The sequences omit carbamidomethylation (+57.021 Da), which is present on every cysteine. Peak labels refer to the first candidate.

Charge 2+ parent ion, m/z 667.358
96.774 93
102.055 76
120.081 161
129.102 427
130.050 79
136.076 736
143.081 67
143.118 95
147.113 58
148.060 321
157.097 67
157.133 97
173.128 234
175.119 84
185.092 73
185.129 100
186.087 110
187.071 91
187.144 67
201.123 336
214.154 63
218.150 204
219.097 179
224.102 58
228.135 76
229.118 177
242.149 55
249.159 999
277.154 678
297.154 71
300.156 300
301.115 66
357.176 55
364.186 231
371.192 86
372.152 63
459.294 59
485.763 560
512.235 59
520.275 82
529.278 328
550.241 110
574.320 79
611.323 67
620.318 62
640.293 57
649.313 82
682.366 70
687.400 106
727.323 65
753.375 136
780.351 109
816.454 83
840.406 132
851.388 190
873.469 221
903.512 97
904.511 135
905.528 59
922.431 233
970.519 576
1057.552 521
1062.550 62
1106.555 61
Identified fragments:
218.150  y2 +KA
459.294  y4 +QI
574.320  y5 +D
687.400  y6 +L
873.469  y8 +GE
970.519  y9 +P
485.763  y9^2
1057.552  y10 +S
529.278  y10^2
277.154  b2 +YL
364.186  b3 +S
201.123  y2-17
520.275  y10-18^2
249.159  a2
157.097  internal-SP-28
185.092  internal-SP
187.071  internal-GE
214.154  internal-QI-28
229.118  internal-LD
242.149  internal-QI
300.156  internal-GEL
357.176  internal-LDQ
512.235  internal-PGELD
640.293  internal-PGELDQ
102.055  imm(E)
136.076  imm(Y)
Sequence: YLSPGELDQIKA
Est. probability: 90%
Other possibilities: none
Modifications: none
Molecular formula: C60H96N14O20
Theoretical neutral mass: 1332.6925 Da
Explained intensity: 61%
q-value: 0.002
Peptide ends: one end was not made by the enzyme
Residues whose order the peaks leave open: Y1-L2, G5-E6, Q9-I10, K11-A12

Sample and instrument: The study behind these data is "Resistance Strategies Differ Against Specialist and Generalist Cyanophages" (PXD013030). Conditions of this sample: organism: Synechococcus; treatment: cyanophage infection. Protease: trypsin. The instrument in this experiment was Q Exactive; ions were fragmented by HCD.